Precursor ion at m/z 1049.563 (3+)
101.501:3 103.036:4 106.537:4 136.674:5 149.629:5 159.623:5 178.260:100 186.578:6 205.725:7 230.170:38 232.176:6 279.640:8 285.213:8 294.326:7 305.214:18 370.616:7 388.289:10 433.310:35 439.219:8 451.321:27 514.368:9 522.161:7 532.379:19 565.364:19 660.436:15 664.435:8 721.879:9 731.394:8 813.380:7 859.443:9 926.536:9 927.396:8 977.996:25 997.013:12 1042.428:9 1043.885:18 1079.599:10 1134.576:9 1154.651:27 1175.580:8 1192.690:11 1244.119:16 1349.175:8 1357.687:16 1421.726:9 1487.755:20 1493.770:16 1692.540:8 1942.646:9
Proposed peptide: K[TMTpro]VQHELDEAEERADIAESQVNK[TMTpro], 80%; [TMTpro]-KVQHELDEAEERADIAESQVNK[TMTpro], 20%
These differ only in where the modification sits.
Measured neutral mass: 3145.667 Da
Annotated peaks, taking the likeliest candidate: 305.214 [tag ion] | 433.310 [y1-H2O] | 451.321 [y1] | 514.368 [b2-H2O] | 532.379 [b2] | 565.364 [y2] | 660.436 [b3] | 664.435 [y3] | 926.536 [b5] | 977.996 [b14 2+] | 997.013 [y15 2+] | 1043.885 [precursor-NH3 3+] | 1079.599 [y7] | 1134.576 [b17 2+] | 1154.651 [b7] | 1175.580 [y18 2+] | 1192.690 [y8] | 1244.119 [y19 2+] | 1349.175 [y21-NH3 2+] | 1357.687 [y21 2+]

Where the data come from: This one is from Mus musculus. The sample: material: heart. Proteolysis: trypsin. How were the spectra acquired? On Orbitrap Fusion Lumos, using HCD.